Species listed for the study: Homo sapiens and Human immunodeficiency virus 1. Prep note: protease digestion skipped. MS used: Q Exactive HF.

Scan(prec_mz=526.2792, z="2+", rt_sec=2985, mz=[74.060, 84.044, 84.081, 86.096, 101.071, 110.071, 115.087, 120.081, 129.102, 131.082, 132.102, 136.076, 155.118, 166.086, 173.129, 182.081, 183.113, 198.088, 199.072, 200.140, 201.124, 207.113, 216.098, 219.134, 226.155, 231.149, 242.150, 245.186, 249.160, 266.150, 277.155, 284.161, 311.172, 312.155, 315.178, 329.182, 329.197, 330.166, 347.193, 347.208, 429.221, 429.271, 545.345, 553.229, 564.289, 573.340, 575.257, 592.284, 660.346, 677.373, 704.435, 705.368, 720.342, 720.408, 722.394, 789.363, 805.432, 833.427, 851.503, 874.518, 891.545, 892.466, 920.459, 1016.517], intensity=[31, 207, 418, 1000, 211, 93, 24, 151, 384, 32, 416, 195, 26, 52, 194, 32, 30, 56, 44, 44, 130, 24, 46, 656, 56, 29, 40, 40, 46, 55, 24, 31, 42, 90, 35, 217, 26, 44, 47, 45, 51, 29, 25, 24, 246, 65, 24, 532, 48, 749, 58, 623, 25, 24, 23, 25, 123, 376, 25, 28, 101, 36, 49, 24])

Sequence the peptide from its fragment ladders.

The precursor, m/z 526.2792 with charge state 2+, has neutral mass 1050.544 Da.

y ladder from the C-terminus, baseline water + proton = 19.018:
y1 132.102: +113.084 = L/I
y2 219.134: +87.032 = S
y3 347.193: +128.059 = Q
From the last y ion to the whole peptide (MH+): 704.36 = a gap that this step does not resolve

With a proton (1.007) as the starting point, the b ladder from the N-terminus reads:
b? 315.178: +314.171 = a gap, perhaps K + W
b? 429.221: +114.043 = N
b? 592.284: +163.063 = Y
b? 705.368: +113.084 = L/I
b? 833.427: +128.059 = Q
b? 920.459: +87.032 = S
Subtracting water and the last b ion from MH+: 113.08 = L/I

Reading, N- to C-terminus: [314.171 Da]NYLQSL (unresolved stretches are given as masses). Each L may be isoleucine.

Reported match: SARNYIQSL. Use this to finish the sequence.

SAR accounts for the 314.171 gap (calc. 314.170).
Its calculated mass is 1050.546 Da, and the precursor gives 1050.544.

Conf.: 99%
Assignments: imm. Q-NH3 (84.044), imm. L/I (86.096), imm. Q (101.071), a2 (131.082), y1 (132.102), imm. Y (136.076), int QS-H2O (198.088), y2-H2O (201.124), int QS (216.098), y2 (219.134), int IQ (242.150), int YI-CO (249.160), int YI (277.155), b3 (315.178), y3-H2O (329.182), y3-NH3 (330.166), y3 (347.193), b4 (429.221), a5 (564.289), b5-NH3 (575.257), b5 (592.284), a6 (677.373), b6 (705.368), a7 (805.432), b7 (833.427), a8 (892.466), b8 (920.459)